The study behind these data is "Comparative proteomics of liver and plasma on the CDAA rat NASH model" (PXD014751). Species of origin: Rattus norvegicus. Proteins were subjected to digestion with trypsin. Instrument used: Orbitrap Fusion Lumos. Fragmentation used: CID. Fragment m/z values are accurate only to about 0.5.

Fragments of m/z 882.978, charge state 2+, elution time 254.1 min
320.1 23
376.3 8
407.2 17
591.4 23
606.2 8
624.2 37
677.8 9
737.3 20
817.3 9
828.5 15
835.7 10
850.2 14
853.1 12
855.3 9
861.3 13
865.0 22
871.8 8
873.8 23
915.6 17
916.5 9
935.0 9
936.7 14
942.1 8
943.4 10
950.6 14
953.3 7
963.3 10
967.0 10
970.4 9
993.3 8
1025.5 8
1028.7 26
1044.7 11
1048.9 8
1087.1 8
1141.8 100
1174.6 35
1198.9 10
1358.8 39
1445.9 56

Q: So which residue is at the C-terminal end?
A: F, that is, phenylalanine.

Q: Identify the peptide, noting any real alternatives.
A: [TMT6plex]-LTFPGGLLIGC[Carbamidomethyl]SPGF
Probability correct: 0.99
Next best: none

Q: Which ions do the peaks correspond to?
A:
m/z 320.1: y3
m/z 407.2: y4
m/z 624.2: y6
m/z 737.3: y7
m/z 1174.6: y12
m/z 591.4: b3
m/z 915.6: b7
m/z 1028.7: b8
m/z 1141.8: b9
m/z 1198.9: b10
m/z 1358.8: b11
m/z 1445.9: b12
m/z 606.2: y6-H2O
m/z 916.5: b7 M+1

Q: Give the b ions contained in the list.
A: b3, b7, b8, b9, b10, b11 and b12.

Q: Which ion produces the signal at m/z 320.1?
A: What appears at m/z 320.1 is y3, namely the last 3 residues (PGF), charge 1+.

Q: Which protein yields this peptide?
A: Electron transfer flavoprotein-ubiquinone oxidoreductase, mitochondrial (Etfdh, Q6UPE1), residues 376 to 390.

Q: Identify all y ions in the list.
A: y3, y4, y6, y7 and y12.